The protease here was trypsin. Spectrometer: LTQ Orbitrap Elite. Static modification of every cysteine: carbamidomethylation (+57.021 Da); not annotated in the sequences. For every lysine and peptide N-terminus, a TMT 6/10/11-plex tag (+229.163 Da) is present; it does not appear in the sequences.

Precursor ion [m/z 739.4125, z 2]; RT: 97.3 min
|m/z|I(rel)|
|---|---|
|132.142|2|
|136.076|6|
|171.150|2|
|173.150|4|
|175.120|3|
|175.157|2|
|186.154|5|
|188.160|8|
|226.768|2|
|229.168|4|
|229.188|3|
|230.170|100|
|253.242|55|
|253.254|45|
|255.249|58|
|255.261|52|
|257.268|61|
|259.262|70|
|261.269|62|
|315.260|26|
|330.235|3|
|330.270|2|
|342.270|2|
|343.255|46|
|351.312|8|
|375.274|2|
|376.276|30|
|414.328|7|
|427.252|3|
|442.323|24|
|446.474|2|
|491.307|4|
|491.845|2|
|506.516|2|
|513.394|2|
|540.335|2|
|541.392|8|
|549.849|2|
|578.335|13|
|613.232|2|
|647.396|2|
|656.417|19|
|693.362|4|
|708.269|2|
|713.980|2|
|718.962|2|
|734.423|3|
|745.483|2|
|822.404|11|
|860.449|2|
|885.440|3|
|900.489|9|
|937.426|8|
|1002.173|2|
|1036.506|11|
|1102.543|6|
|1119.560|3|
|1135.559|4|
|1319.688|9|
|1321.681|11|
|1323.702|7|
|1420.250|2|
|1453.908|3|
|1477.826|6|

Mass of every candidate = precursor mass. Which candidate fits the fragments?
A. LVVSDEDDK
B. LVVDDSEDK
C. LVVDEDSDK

C

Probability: 0.99
Fragment annotation: cleaved tag at 230.170, a1 at 315.260, b1 at 343.255, y1 at 376.276, a2 at 414.328, b2 at 442.323, y2 at 491.307, a3 at 513.394, b3 at 541.392, y3 at 578.335, b4 at 656.417, y4 at 693.362, y5 at 822.404, b6 at 900.489, y6 at 937.426, y7 at 1036.506, b8 at 1102.543, y8 at 1135.559